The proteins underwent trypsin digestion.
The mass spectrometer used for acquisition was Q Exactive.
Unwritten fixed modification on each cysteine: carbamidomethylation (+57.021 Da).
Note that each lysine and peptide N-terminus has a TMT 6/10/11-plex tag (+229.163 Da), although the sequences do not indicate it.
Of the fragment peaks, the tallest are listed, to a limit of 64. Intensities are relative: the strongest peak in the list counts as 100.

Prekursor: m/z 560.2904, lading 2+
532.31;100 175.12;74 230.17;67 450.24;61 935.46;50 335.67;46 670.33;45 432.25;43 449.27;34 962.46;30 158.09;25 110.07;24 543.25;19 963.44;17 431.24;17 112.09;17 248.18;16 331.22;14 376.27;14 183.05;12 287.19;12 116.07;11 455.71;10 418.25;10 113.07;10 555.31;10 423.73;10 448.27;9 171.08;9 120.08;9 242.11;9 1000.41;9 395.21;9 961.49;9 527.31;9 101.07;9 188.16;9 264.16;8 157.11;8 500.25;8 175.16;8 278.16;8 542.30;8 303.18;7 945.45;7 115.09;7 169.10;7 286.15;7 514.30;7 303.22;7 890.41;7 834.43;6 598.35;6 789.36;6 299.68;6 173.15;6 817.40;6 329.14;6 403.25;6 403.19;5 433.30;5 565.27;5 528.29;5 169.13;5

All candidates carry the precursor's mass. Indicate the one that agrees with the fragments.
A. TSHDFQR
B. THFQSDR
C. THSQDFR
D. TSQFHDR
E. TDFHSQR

TSHDFQR, listed as A.

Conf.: 0.99
Fragment matches:
ion	m/z
y1+	175.12
tag ion	230.17
y3+	450.24
b4++	335.67
b4+	670.33
y1-NH3+	158.09
immonium H	110.07
immonium R-NH3	112.09
b1+	331.22
b2+	418.25
b3+	555.31
immonium F	120.08
a3+	527.31
immonium Q	101.07
y1-H2O+	157.11
y2+	303.18
y2-NH3+	286.15
a1+	303.22
y6+	789.36
b5+	817.40
y4+	565.27